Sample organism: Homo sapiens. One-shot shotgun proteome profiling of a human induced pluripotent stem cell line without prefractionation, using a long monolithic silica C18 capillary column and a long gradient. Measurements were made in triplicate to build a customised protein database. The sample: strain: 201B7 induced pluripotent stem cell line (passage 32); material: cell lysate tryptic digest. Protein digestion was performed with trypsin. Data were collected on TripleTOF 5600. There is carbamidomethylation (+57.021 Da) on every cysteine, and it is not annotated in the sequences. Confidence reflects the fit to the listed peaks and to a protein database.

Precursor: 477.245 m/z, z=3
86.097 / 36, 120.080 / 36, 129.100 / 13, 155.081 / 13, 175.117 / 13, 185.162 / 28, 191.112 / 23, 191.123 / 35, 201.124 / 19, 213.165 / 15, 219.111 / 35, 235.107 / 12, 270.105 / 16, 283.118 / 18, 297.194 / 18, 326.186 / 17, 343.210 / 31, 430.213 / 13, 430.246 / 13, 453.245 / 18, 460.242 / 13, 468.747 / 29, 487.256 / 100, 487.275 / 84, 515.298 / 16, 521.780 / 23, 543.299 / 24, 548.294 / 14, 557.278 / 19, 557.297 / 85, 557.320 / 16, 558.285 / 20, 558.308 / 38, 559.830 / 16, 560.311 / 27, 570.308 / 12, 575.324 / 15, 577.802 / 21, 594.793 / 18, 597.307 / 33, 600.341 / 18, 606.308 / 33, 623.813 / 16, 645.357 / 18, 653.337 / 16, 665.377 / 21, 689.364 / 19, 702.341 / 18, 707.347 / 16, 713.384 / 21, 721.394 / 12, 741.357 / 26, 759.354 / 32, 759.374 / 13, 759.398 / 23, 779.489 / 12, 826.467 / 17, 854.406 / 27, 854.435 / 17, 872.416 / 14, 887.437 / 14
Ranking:
  AFGPGLQGGSAGSPAR (confidence 0.99)
Chemical formula: C61H96N20O20 | Calculated mass: 1428.7110 Da | Explained intensity: 42% | Bond coverage: 11 of 15 | Source protein: Filamin-A (FLNA, P21333) | Organism: Homo sapiens | Order not shown by the fragments: A1-F2, P4-G5, G9-S10, P14-A15
What each peak is:
ion	m/z
immonium L/I	86.097
immonium F	120.080
y(1)	175.117
b(2)	219.111
y(3)-NH3	326.186
y(3)	343.210
b(5)	430.213
y(4)	430.246
int PGLQG	453.245
y(5)	487.256
a(6)	515.298
b(6)	543.299
y(6)	558.308
y(13)²⁺	577.802
y(14)-H2O²⁺	597.307
y(14)²⁺	606.308
b(7)-H2O	653.337
y(8)	702.341
y(9)-H2O	741.357
y(9)	759.374
b(10)-H2O	854.406
b(10)	872.416
y(10)	887.437